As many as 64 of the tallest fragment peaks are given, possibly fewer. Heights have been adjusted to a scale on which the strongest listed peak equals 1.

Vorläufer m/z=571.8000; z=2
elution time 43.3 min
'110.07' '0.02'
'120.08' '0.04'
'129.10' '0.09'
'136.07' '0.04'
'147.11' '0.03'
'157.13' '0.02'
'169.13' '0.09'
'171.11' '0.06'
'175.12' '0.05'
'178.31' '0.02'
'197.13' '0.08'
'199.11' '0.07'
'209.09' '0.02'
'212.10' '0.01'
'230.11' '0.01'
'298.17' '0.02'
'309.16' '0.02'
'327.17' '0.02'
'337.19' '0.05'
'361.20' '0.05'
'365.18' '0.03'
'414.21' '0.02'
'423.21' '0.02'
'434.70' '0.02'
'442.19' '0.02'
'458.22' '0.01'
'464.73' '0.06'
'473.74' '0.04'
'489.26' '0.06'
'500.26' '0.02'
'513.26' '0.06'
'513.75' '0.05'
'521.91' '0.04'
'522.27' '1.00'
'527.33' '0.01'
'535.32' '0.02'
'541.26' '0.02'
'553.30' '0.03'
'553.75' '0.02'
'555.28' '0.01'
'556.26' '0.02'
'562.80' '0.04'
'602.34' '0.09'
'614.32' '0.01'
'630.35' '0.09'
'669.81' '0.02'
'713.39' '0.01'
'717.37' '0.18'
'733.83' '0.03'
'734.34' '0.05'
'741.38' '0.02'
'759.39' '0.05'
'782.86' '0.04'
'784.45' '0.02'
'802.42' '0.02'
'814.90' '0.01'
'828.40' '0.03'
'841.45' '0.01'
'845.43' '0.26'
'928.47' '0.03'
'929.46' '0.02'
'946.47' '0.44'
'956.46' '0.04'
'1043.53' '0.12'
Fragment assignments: 175.12: y1 +R, 361.20: y2 +W, 489.26: y3 +Q, 602.34: y4 +I, 717.37: y5 +D, 845.43: y6 +Q, 423.21: y6^2+, 946.47: y7 +T, 473.74: y7^2+, 1043.53: y8 +P, 522.27: y8^2+, 197.13: b2 +VP, 298.17: b3 +T, 541.26: b5 +QD, 828.40: y6-NH3, 414.21: y6-H2O^2+, 928.47: y7-H2O, 464.73: y7-H2O^2+, 513.26: y8-H2O^2+, 513.75: y8-NH3^2+, 169.13: a2, 562.80: precursor-H2O^2+, 171.11: int PT-CO, 199.11: int PT, 212.10: int TQ-H2O, 230.11: int TQ, 309.16: int PTQ-H2O, 327.17: int PTQ, 442.19: int PTQD, 458.22: int TQDI, 555.28: int PTQDI
Suggested sequence: VPTQDIQWR, 99%
PTMs: none
Calculated monoisotopic mass: 1141.5880 Da
Matched intensity: 76%
Cleavages seen: 8 of 8
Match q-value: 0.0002

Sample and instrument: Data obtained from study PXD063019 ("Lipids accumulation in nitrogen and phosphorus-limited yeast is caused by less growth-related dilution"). The study's record names Yarrowia lipolytica and Rhodotorula toruloides. Sample conditions: strain: IFO0880; material: cells; method: label-free data-dependent acquisition, Orbitrap Fusion Lumos. Cleavage enzyme: trypsin. Fragmentation: HCD.